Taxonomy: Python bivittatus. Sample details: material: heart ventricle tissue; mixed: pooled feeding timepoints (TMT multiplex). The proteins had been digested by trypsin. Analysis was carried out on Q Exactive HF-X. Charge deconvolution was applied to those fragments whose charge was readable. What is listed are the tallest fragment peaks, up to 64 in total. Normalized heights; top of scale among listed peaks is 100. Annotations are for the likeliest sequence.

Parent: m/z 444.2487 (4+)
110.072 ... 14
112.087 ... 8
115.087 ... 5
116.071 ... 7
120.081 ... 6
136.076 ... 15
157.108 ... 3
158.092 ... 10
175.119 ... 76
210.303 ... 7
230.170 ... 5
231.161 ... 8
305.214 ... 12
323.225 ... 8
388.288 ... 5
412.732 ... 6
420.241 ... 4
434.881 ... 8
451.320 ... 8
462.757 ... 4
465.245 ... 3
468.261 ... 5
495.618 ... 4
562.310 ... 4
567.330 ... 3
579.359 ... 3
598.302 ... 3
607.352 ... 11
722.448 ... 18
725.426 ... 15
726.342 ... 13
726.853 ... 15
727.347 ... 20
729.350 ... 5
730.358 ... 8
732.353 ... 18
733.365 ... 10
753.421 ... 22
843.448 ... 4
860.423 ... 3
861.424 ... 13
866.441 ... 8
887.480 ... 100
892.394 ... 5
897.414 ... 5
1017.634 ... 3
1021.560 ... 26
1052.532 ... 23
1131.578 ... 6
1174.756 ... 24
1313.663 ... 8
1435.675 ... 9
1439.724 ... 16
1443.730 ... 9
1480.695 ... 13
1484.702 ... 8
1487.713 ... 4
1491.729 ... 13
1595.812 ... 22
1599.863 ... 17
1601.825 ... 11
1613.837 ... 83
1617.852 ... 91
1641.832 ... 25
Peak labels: 175.119 is y1, 722.448 is y3, 462.757 is y5^2+, 1021.560 is y6, 1313.663 is y8, 231.161 is b1^2+, 753.421 is b3, 1052.532 is b6, 495.618 is b7^3+, 1599.863 is b8, 157.108 is y1-18, 158.092 is y1-17, 607.352 is b2-17, 725.426 is a3, 112.087 is imm R-17, 136.076 is imm Y, 305.214 is cleaved tag
Possible peptides:
  (tmtpro)-RYEPSDK(tmtpro)DR (prob. 0.99)
Modified residues: a TMTpro tag on the N-terminus and a TMTpro tag on K7
Calculated monoisotopic mass: 1772.9666 Da
Error: -0.5 ppm
Explained intensity: 30%
Protein's organism: Python bivittatus
Precursor neutral mass: 1772.966 Da
Order taken from the database: Y2-E3, S5-D6